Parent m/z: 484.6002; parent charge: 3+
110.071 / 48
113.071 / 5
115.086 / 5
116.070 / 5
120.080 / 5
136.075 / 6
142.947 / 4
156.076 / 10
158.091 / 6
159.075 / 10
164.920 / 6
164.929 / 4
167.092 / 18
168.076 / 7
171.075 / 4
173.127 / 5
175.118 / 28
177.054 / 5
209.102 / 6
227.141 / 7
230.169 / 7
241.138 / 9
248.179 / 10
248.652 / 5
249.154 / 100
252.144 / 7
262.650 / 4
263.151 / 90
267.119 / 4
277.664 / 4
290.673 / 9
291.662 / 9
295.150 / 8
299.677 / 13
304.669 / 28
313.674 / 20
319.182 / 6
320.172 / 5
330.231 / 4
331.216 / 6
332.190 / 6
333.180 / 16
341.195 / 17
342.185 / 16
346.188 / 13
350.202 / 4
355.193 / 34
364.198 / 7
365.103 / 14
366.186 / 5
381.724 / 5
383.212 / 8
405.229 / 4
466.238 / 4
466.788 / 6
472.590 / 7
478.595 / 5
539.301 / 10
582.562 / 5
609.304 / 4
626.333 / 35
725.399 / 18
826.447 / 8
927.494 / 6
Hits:
* [TMT6plex]-TH[Carbamidomethyl]TTVSGVAHR, probability 90%
Elemental formula: C58[13C]4H103N20[15N]O19 | Calculated mass: 1450.7844 Da | Precursor mass error: -3.8 ppm | Backbone bonds with an ion: 8 of 10 | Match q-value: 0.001 | Precursor neutral mass: 1450.779 Da | Residues the ladder does not order: G7-V8, A9-H10
Marked peaks:
263.15  b_2^2
110.07  immonium H
626.33  y_6
355.19  b_4-H2O^2
175.12  y_1
304.67  b_3-H2O^2
313.67  b_3^2
725.40  y_7
539.30  y_5
295.15  y_2-NH3
383.21  y_3
230.17  cleaved tag
364.20  b_4^2
209.10  int. AH
927.49  y_9
158.09  y_1-NH3
331.22  b_1
366.19  y_3-NH3
478.60  precursor-H2O^3
609.30  y_6-NH3

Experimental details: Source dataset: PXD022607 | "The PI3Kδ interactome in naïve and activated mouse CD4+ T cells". The material is from Mus musculus. Experimental condition: material: CD4+ T cell blasts; extract: streptavidin affinity purification; mixed: p110δ-AviTag vs control pull-down, unstimulated vs TCR-stimulated. Proteins were cut into peptides with trypsin. Spectra were recorded on Q Exactive Plus using HCD fragmentation.